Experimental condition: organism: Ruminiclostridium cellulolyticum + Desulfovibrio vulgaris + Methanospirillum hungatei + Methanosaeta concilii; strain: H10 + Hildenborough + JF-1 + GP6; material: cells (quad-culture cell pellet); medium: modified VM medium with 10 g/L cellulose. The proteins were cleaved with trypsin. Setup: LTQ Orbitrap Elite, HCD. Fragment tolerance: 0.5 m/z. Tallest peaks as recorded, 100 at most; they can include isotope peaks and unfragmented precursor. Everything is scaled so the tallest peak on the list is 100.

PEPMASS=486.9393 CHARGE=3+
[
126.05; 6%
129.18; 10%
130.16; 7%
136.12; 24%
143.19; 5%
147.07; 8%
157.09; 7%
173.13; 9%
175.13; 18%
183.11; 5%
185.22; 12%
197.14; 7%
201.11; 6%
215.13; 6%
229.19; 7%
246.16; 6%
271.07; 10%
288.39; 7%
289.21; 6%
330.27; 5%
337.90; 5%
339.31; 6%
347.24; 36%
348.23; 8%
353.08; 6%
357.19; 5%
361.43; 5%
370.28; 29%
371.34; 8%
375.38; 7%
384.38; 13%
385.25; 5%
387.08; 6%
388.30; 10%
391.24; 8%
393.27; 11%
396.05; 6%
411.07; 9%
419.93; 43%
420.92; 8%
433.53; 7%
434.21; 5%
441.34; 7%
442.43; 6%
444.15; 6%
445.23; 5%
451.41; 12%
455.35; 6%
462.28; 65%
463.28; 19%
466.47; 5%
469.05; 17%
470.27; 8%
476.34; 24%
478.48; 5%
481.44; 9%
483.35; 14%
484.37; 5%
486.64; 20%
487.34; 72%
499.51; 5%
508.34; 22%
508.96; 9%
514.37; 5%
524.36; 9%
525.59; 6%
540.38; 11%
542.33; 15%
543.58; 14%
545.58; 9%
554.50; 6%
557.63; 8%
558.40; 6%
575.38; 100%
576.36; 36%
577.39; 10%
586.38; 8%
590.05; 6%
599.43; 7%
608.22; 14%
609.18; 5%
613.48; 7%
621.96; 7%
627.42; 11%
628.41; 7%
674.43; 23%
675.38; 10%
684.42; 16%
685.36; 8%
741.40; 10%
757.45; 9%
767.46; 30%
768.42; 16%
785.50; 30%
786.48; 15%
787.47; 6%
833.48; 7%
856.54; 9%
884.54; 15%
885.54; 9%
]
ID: NRVIGSGTVLDTAR [0.99]
Modifications: none | Formula: C60H107N21O21 | Monoisotopic mass: 1457.7950 Da | Precursor mass error: +0.7 ppm | Share of listed intensity explained: 48% | Bonds covered: 12 of 13 | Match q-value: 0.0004 | Species: Ruminiclostridium cellulolyticum | Precursor neutral mass: 1457.796 Da | Residues the ladder does not order: N1-R2
Matched peaks: b2 2+ = 136.12 | y1 = 175.13 | y2-NH3 = 229.19 | y2 = 246.16 | y3-NH3 = 330.27 | y3 = 347.24 | b3 = 370.28 | b3 isotope = 371.34 | b8-H2O 2+ = 384.38 | y7 2+ = 388.30 | b8 2+ = 393.27 | y4 = 462.28 | y4 isotope = 463.28 | b4 = 483.35 | b4 isotope = 484.37 | b5 = 540.38 | y11 2+ = 545.58 | y5 = 575.38 | y5 isotope = 576.36 | b6 = 627.42 | y6 = 674.43 | y6 isotope = 675.38 | b7 = 684.42 | b7 isotope = 685.36 | b8-H2O = 767.46 | b8-H2O isotope = 768.42 | b8 = 785.50 | b8 isotope = 786.48 | b9 = 884.54 | b9 isotope = 885.54